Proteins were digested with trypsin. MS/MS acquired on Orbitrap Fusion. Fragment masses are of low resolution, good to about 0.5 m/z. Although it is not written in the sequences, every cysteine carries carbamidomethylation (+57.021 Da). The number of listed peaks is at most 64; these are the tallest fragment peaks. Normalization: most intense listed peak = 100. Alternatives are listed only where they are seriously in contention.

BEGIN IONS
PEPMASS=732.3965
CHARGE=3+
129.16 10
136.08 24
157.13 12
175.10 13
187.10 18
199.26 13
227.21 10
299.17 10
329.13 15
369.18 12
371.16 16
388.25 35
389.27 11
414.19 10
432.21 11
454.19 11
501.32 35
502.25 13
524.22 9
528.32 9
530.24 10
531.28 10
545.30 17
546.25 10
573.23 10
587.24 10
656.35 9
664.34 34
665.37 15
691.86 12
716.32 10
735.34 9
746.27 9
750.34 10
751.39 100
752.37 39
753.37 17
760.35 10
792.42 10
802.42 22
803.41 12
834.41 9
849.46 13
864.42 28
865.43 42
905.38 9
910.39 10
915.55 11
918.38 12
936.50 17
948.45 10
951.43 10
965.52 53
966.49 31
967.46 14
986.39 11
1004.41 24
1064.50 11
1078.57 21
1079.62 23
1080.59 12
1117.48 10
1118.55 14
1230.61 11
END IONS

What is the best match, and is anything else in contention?
AKELMTEGGSILTLSYLGGVR (prob. 0.99)

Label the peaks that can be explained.
y(7) 751.39, y(9) 965.52, y(7) iso1 752.37, y(4) 388.25, y(5) 501.32, y(6) 664.34, y(9) iso1 966.49, y(8) 864.42, imm(Y) 136.08, b(10) 1004.41, y(10) 1078.57, a(5) 545.30, y(4)-NH3 371.16, y(6) iso1 665.37, b(3) 329.13, y(1) 175.10, y(5) iso1 502.25, b(10)-H2O 986.39, b(12) 1230.61, y(4) iso1 389.27, b(5) 573.23, b(11) 1117.48, y(9)-NH3 948.45, b(6)-H2O 656.35

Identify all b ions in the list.
b3, b5, b10, b11 and b12.

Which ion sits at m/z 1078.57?
At m/z 1078.57 the ion is y(10), which denotes the last 10 residues (LTLSYLGGVR), charge 1+.

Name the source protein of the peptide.
Enoyl-[acyl-carrier-protein] reductase [NADH] (fabI, Q93DR0), residues 133 to 153.